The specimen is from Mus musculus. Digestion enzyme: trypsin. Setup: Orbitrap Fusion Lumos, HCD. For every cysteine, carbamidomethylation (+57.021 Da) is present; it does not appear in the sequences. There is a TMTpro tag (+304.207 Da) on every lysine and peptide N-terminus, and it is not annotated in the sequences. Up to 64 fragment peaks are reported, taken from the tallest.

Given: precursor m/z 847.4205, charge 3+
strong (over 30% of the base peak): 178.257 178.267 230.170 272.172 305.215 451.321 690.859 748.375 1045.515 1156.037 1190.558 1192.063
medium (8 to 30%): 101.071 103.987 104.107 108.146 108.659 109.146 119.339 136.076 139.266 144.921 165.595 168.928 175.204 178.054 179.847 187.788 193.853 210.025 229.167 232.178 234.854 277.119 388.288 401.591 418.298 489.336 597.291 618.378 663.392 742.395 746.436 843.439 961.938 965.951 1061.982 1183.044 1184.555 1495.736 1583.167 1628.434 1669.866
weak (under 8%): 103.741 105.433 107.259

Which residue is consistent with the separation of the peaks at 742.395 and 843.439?
The match is threonine (T): gap 101.044, residue mass 101.048.

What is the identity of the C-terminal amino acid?
Lysine, symbol K.

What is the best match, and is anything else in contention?
LAEQAERYDDMATCMK
P(correct): 0.99

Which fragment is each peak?
b10^2+ at 748.375, y1 at 451.321, y6 at 1045.515, tag ion at 305.215, b9^2+ at 690.859, b1 at 418.298, y4 at 843.439, y3 at 742.395, b4 at 746.436, y13^2+ at 961.938, b10 at 1495.736, b3 at 618.378, b2 at 489.336, y15^2+ at 1061.982, imm(Y) at 136.076, imm(Q) at 101.071

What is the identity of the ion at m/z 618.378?
m/z 618.378 = b3; the first 3 residues (LAE), charge 1+.

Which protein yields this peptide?
14-3-3 protein theta (Ywhaq, P68254), residues 12 to 27.

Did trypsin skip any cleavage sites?
Missed sites: 1, after R7.

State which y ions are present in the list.
y1, y3, y4, y6, y13 and y15.